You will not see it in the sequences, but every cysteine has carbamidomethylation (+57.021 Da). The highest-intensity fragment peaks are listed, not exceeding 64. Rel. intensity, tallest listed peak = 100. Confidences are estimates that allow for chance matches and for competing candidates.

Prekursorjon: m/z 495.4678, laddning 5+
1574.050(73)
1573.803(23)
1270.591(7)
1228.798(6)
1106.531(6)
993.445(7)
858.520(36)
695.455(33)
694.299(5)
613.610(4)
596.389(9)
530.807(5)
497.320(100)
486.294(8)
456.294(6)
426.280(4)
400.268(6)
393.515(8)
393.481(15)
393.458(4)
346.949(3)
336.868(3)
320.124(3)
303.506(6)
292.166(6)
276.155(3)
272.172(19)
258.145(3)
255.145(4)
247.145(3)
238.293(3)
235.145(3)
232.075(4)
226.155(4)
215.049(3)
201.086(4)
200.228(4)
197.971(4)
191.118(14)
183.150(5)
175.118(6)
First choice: FACFERTVEALYKYVVPKPR
Confidence: strong
Molecular formula: C116H177N29O29S
Monoisotopic mass: 2472.2988 Da
Matched intensity: 52%
Cleavages seen: 7 of 19
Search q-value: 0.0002
Observed mass: 2472.303 Da
Peak annotations: 175.118: y1, 191.118: a2, 201.086: internal-EA, 226.155: internal-PK, 232.075: internal-AC, 255.145: y2-NH3, 272.172: y2, 292.166: internal-YK, 400.268: y3, 497.320: y4, 596.389: y5, 695.455: y6, 858.520: y7

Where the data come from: The origin of the sample is Schistosoma mansoni. Recorded for this sample: material: esophageal fragment; time: adult, 45 days after mouse infection. Protease used: trypsin.